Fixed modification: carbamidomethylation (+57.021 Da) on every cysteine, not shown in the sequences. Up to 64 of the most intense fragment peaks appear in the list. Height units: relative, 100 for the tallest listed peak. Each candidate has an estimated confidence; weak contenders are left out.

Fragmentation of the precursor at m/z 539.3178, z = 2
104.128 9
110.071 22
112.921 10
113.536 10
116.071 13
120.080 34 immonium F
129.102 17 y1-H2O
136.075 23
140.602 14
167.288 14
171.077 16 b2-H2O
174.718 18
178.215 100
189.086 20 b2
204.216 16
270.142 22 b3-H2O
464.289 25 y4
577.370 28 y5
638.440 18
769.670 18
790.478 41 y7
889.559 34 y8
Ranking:
1. STVNVLGFLK	highly likely, 90%
Modified residues: none
Elemental formula: C50H84N12O14
Calculated monoisotopic mass: 1076.6230 Da
Share of listed intensity explained: 45%
Backbone bonds with an ion: 4 of 9
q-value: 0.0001
Protein match: Receptor-type tyrosine-protein phosphatase gamma (PTPRG, P23470)
Taxon: Homo sapiens
Residues the ladder does not order: S1-T2, N4-V5, G7-K10

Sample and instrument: Species of origin: Homo sapiens. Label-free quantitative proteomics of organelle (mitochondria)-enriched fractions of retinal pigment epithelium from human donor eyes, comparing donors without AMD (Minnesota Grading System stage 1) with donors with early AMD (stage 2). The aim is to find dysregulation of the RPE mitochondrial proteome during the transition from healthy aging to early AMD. Sample conditions: material: retinal pigment epithelium, organelle-enriched fraction; clinical group: no AMD (Minnesota Grading System stage 1). Digest: trypsin. Measurements were performed with Orbitrap Fusion Lumos as the instrument.